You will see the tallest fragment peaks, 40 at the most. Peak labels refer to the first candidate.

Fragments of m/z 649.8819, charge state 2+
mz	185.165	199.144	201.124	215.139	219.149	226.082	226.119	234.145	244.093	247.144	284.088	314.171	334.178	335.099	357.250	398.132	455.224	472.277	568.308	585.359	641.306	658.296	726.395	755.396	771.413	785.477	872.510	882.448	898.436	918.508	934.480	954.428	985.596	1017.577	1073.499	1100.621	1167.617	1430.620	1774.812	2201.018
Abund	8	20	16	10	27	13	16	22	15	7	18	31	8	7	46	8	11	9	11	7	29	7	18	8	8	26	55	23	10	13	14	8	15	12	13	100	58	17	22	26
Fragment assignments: y3 +PLK (357.250); y4 +D (472.277); y5 +L (585.359); y7 +SL (785.477); y8 +S (872.510); y9 +L (985.596); y10 +D (1100.621); b2 +VV (199.144); b3 +D (314.171)
Top hit: VVDLSSLLDPLK (99%)
Mods: none; Monoisotopic mass: 1297.7493 Da; Matched intensity: 39%; Backbone bonds with an ion: 7 of 11; Source protein: Ubiquitin-like modifier-activating enzyme ATG7 (ATG7, P38862); Taxon: Saccharomyces cerevisiae; Order not shown by the fragments: S6-L7, P10-K12

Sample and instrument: Sample: Saccharomyces cerevisiae. Conditions of this sample: material: affinity pull-down eluate. Enzyme: trypsin. Note that the instrument was Orbitrap Fusion Lumos. The software merged each recognised isotope cluster into one peak at charge 1.